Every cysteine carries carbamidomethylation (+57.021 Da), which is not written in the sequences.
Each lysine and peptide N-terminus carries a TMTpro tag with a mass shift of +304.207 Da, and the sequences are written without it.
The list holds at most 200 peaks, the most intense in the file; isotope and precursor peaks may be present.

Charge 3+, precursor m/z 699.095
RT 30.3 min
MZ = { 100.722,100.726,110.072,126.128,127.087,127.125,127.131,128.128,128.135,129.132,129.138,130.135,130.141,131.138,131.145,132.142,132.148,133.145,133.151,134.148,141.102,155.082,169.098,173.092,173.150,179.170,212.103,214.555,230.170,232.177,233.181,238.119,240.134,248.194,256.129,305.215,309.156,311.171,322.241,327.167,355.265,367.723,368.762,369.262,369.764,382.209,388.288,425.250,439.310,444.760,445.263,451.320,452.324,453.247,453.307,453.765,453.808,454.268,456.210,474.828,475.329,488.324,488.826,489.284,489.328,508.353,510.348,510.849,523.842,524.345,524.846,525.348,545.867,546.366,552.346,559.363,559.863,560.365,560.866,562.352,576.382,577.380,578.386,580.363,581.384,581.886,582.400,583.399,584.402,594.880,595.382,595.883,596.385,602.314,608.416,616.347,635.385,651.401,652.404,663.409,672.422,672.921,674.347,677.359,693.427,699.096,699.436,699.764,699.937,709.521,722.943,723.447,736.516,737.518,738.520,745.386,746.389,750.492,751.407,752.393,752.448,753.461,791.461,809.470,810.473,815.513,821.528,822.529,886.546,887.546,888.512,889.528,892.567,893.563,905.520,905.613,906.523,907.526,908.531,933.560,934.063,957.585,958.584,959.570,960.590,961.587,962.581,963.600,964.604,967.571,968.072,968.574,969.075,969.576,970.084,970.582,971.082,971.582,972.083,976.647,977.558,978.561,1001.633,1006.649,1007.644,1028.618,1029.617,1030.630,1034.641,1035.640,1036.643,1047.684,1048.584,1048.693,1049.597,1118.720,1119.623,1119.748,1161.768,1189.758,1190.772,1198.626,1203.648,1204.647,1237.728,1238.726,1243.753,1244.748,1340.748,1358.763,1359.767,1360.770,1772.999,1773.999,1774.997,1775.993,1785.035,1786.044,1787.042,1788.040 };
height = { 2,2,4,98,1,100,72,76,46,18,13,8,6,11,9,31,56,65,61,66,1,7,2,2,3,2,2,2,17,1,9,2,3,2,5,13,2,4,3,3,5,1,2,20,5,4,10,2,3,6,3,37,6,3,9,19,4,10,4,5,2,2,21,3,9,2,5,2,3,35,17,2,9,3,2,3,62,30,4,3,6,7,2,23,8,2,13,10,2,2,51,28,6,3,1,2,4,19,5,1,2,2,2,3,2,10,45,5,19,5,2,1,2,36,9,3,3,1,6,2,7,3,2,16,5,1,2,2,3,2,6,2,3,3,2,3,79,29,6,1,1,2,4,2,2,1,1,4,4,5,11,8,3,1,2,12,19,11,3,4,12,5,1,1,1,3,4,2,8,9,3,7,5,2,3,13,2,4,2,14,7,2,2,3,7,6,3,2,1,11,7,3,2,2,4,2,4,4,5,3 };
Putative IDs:
1. KPAAAAAPGTAEK	99%
Mods: only the fixed ones; Molecular formula: C75[13C]21H162N18[15N]6O26; Calculated mass: 2094.2619 Da; Share of listed intensity explained: 76%; Bonds covered: 11 of 12; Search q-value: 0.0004; From protein: Serpin H1 (SERPINH1, P50454); Protein positions: 23-35; Taxon: Homo sapiens; Order taken from the database: P2-A3
Fragment ions:
tag reporter: 127.13
tag reporter: 126.13
y6: 906.52
tag reporter: 128.13
tag reporter: 127.13
tag reporter: 134.15
tag reporter: 133.15
b6(2+): 559.86
tag reporter: 133.15
tag reporter: 132.15
b7(2+): 595.38
tag reporter: 128.14
y1: 451.32
b1: 737.52
b5(2+): 524.35
tag reporter: 132.14
b6(2+) isotope: 560.37
y6 isotope: 907.53
b7(2+) isotope: 595.88
y2: 580.36
b4(2+): 488.83
b1(2+): 369.26
y6(2+): 453.77
y3: 651.40
tag reporter: 129.13
b5(2+) isotope: 524.85
y5: 809.47
b7: 1189.76
b6: 1118.72
cleaved tag: 305.22
tag reporter: 129.14
y7: 977.56
tag reporter: 131.14
y12: 1358.76
p(3+): 699.10
y6(2+) isotope: 454.27
b1 isotope: 738.52
b3(2+): 453.31
b4(2+) isotope: 489.33
tag reporter: 131.15
tag reporter: 130.14
internal-PG: 155.08
b5: 1047.68
y12 isotope: 1359.77
y4: 752.45
y6-18(2+): 444.76
tag reporter: 130.14
y6-18: 888.51
b7(2+) 2nd isotope: 596.39
y1 isotope: 452.32
y6 2nd isotope: 908.53
internal-PGT: 256.13
y7 isotope: 978.56
y5 isotope: 810.47
y3 isotope: 652.40
b1(2+) isotope: 369.76
a1: 709.52
b6(2+) 2nd isotope: 560.87
b4: 976.65
internal-PGTAE: 456.21
internal-PAAAA: 382.21
b3(2+) isotope: 453.81
internal-PAAA: 311.17
y2-18: 562.35
y12 2nd isotope: 1360.77
internal-APGT: 327.17
internal-PAA: 240.13
b3: 905.61
internal-PAAAAA: 453.25
y7(2+): 489.28
y6-18(2+) isotope: 445.26
internal-TA: 173.09
internal-PA: 169.10
b9(2+): 672.42
internal-PGT-18: 238.12
b5 isotope: 1048.69
b5(2+) 2nd isotope: 525.35
a7: 1161.77
y5-18: 791.46
b9(2+) isotope: 672.92
p-17(3+): 693.43
b10(2+): 722.94
y4-18(2+): 367.72
internal-PG-28: 127.09
b9-18(2+): 663.41
b10(2+) isotope: 723.45
y12-18: 1340.75
internal-PA-28: 141.10

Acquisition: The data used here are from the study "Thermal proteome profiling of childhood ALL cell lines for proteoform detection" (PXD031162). This sample is of Homo sapiens origin. Peptides were produced with trypsin as the protease. Data were collected with HCD fragmentation on Q Exactive HF.